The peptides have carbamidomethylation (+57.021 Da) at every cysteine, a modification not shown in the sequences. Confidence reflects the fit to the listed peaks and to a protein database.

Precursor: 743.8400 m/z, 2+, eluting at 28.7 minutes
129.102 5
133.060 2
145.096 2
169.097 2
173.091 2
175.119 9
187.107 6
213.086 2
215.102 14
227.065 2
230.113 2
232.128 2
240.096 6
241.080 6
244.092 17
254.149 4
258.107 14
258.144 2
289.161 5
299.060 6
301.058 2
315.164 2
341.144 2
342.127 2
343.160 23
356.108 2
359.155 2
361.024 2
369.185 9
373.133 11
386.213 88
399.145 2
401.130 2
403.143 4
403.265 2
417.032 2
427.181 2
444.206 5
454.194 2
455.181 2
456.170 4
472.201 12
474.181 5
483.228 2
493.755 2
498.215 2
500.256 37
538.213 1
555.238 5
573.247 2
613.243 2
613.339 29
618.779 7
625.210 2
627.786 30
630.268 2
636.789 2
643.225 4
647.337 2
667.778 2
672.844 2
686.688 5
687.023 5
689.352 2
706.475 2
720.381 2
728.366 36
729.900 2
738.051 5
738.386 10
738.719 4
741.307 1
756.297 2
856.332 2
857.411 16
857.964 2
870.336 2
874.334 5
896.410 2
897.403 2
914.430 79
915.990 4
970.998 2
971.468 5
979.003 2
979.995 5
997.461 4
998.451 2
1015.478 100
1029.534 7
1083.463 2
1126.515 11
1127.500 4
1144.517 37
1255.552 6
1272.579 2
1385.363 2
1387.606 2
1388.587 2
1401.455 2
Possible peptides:
- VDQETGEDLNPNR (secure)
Molecular formula: C59H95N19O26; Monoisotopic mass: 1485.6696 Da; Precursor error: -2.8 ppm; Backbone bonds with an ion: 12 of 12; Source protein: ATP-dependent RNA helicase DHX8 (DHX8, Q14562); Location: 338-350; Organism: Homo sapiens; Observed mass: 1485.665 Da; Stretches of unproven order: none
Interpreted peaks: 175.12 y1 | 187.11 a2 | 215.10 b2 | 230.11 int. QE-CO | 240.10 int. QE-H2O | 244.09 int. DQ | 258.11 int. QE | 289.16 y2 | 315.16 a3 | 341.14 int. QET-H2O | 343.16 b3 | 359.16 int. QET | 369.19 y3-NH3 | 373.13 int. DQE | 386.21 y3 | 403.14 int. TGED | 444.21 a4 | 454.19 b4-H2O | 472.20 b4 | 474.18 int. DQET | 483.23 y4-NH3 | 500.26 y4 | 555.24 b5-H2O | 573.25 b5 | 613.24 b6-NH3 | 613.34 y5 | 627.79 y11-H2O(2+) | 630.27 b6 | 636.79 y11(2+) | 728.37 y6 | 741.31 b7-H2O | 856.33 b8-H2O | 857.41 y7 | 874.33 b8 | 897.40 y8-NH3 | 914.43 y8 | 997.46 y9-H2O | 998.45 y9-NH3 | 1015.48 y9 | 1083.46 b10-H2O | 1126.52 y10-H2O | 1127.50 y10-NH3 | 1144.52 y10 | 1255.55 y11-NH3 | 1272.58 y11 | 1387.61 y12

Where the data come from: Material from Homo sapiens was analysed. The method of fragmentation was HCD.